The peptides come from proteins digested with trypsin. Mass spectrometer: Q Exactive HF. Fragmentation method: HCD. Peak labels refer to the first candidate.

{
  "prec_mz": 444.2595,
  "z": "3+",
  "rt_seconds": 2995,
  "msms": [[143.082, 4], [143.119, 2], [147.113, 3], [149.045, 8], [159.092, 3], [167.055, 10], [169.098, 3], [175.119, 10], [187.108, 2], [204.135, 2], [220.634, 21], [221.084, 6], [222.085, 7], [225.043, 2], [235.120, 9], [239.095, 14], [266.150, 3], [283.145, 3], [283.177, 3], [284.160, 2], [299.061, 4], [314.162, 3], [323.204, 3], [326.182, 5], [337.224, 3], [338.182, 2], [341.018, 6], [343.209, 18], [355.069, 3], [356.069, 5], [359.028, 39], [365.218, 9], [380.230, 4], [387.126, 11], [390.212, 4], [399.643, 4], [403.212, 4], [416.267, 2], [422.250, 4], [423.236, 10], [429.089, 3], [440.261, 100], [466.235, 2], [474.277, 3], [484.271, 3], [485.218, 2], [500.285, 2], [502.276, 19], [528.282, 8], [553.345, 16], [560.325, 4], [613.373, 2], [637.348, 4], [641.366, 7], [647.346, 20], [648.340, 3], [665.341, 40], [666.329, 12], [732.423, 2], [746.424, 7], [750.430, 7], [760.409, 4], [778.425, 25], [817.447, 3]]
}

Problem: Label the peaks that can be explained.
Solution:
- y1, 175.119
- y3, 343.209
- y4, 440.261
- y4++, 220.634
- y5, 553.345
- b2, 235.120
- b4, 403.212
- b5, 502.276
- b6, 665.341
- b7, 778.425
- y3-NH3, 326.182
- y4-H2O, 422.250
- y4-NH3, 423.236
- b3-H2O, 314.162
- b5-H2O, 484.271
- b7-H2O, 760.409
- a6, 637.348
- a7, 750.430
- internal PA, 169.098
- internal PPA, 266.150
- internal PPAV, 365.218
- internal PPAVY, 528.282
- internal PPAVYL, 641.366

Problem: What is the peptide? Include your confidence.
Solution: HPPAVYLLPPAR, 99%

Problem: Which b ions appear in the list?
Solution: b2, b4, b5, b6 and b7.

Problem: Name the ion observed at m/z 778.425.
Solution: mz=778.425; ion=b7; description=the first 7 residues (HPPAVYL), charge 1+

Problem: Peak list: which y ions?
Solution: y1, y3, y4 and y5.

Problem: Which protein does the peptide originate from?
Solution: Immunoglobulin heavy constant mu (Ighm, P01872), residues 328 to 339.